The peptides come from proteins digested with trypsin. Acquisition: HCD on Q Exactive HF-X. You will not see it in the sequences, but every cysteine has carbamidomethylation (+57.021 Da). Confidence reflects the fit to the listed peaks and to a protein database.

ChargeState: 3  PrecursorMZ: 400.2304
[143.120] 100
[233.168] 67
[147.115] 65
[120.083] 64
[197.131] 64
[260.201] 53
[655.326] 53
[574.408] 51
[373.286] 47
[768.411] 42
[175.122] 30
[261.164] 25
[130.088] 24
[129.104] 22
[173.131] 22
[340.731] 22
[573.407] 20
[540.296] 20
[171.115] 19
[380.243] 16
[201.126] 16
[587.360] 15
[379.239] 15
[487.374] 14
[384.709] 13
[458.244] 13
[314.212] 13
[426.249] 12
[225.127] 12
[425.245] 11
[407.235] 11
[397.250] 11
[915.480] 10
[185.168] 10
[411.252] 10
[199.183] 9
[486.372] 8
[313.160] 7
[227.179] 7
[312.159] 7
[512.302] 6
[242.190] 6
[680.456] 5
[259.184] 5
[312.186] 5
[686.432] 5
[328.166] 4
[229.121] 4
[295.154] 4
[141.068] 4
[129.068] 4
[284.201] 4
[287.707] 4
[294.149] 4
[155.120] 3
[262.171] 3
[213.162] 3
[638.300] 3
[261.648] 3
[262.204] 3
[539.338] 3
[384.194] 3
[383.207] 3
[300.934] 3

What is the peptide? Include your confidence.
GILFLDEVHR
Conf.: 99%

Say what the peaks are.
175.122: y1 | 411.252: y3 | 540.296: y4 | 655.326: y5 | 328.166: y5^2 | 768.411: y6 | 384.709: y6^2 | 915.480: y7 | 458.244: y7^2 | 171.115: b2 | 284.201: b3 | 295.154: y2-NH3 | 261.648: y4-H2O^2 | 638.300: y5-NH3 | 143.120: a2 | 120.083: F immonium

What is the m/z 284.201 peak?
Assignment for m/z 284.201: b3, i.e. the first 3 residues (GIL), charge 1+.

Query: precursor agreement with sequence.
Referenced to the computed m/z of 400.2241, the error is +15.6 ppm.